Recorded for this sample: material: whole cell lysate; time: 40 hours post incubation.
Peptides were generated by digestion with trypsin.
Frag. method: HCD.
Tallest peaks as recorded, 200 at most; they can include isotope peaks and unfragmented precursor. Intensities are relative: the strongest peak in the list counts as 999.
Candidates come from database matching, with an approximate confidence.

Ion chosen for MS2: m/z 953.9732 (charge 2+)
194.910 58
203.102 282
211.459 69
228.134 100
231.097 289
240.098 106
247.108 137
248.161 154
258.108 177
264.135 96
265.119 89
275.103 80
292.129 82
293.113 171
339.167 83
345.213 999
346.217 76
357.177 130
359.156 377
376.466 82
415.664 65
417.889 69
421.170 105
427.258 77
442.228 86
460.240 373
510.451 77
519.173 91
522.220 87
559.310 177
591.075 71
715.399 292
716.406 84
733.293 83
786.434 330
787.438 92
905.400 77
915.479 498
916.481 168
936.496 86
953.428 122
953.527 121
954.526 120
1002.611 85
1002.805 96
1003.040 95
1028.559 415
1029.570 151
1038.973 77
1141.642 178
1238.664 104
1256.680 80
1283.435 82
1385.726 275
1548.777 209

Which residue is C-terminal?
Lysine, K.

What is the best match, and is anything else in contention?
1. TEQYEN[+0.9840]LIEAGVVDPTK, highly likely, 90%

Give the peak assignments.
203.10 [a2]; 228.13 [int(AGV)]; 231.10 [b2]; 240.10 [int(EQ-H2O)]; 248.16 [y2]; 258.11 [int(EQ)]; 264.14 [int(QY-CO)]; 265.12 [int(YE-CO)]; 275.10 [int(YE-H2O)]; 292.13 [int(QY)]; 293.11 [int(YE)]; 345.21 [y3]; 346.22 [y3+i]; 357.18 [int(EAGV)]; 359.16 [b3]; 421.17 [int(EQY)]; 427.26 [int(LIEA)]; 442.23 [y4-H2O]; 460.24 [y4]; 522.22 [b4]; 559.31 [y5]; 715.40 [y7]; 716.41 [y7+i]; 786.43 [y8]; 787.44 [y8+i]; 915.48 [y9]; 916.48 [y9+i]; 1028.56 [y10]; 1029.57 [y10+i]; 1141.64 [y11]; 1238.66 [y12-H2O]; 1256.68 [y12]; 1385.73 [y13]; 1548.78 [y14]

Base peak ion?
Ion: y3. m/z: 345.213. Corresponds to the last 3 residues (PTK), charge 1+.

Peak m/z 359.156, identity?
The ion observed at m/z 359.156 is b3. It represents the first 3 residues (TEQ), charge 1+.

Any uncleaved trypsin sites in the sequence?
Zero.

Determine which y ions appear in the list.
y2, y3, y4, y5, y7, y8, y9, y10, y11, y12, y13 and y14.